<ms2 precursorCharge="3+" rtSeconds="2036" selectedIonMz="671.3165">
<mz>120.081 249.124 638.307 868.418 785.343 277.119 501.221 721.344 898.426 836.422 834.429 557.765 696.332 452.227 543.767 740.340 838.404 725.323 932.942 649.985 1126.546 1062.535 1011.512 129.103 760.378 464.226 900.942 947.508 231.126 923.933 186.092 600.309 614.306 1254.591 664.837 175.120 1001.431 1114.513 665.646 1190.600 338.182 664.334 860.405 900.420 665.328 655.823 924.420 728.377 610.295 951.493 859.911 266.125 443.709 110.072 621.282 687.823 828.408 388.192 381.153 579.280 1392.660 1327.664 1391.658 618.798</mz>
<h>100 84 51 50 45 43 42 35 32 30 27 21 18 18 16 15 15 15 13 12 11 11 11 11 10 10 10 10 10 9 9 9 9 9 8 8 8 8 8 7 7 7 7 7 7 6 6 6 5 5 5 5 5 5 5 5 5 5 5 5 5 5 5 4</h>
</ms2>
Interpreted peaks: {"175.120": "y1", "338.182": "y2", "452.227": "y3", "638.307": "y4", "785.343": "y5", "898.426": "y6", "1011.512": "y7", "1126.546": "y8", "1254.591": "y9", "1391.658": "y10", "696.332": "y10++", "760.378": "y11++", "868.418": "y13++", "579.280": "y13+++", "932.942": "y14++", "277.119": "b2", "443.709": "b7++", "1001.431": "b8", "501.221": "b8++", "1114.513": "b9", "557.765": "b9++", "614.306": "b10++", "687.823": "b11++", "721.344": "y5-CH4SO", "834.429": "y6-CH4SO", "947.508": "y7-CH4SO", "1062.535": "y8-CH4SO", "1190.600": "y9-CH4SO", "618.798": "y9-H2O++", "1327.664": "y10-CH4SO", "664.334": "y10-CH4SO++", "728.377": "y11-CH4SO++", "836.422": "y13-CH4SO++", "859.911": "y13-NH3++", "900.942": "y14-CH4SO++", "923.933": "y14-H2O++", "924.420": "y14-NH3++", "740.340": "b6-H2O", "249.124": "a2", "649.985": "parent-CH4SO+++", "665.646": "parent-NH3+++", "266.125": "internal-HQ", "381.153": "internal-HQD", "110.072": "imm H", "120.081": "imm F", "664.837": "y10-CH4SO++ isotope", "860.405": "y13-NH3++ isotope", "1392.660": "y10 isotope"}
Best hit: FESEKHQDILM[Oxidation]WNYR
Assignment confidence: firm, 99%
Modified residues: oxidation on M11; Molecular formula: C90H130N24O27S; Explained intensity: 86%; Backbone bonds with an ion: 13 of 14; Source protein: N-acetyllactosaminide beta-1,3-N-acetylglucosaminyltransferase 2 (B3GNT2, Q9NY97); Species: Homo sapiens; Precursor neutral mass: 2010.928 Da; Residues the ladder does not order: S3-E4

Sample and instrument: Sample from Homo sapiens. Proteolysis: trypsin. Fragmentation type: HCD.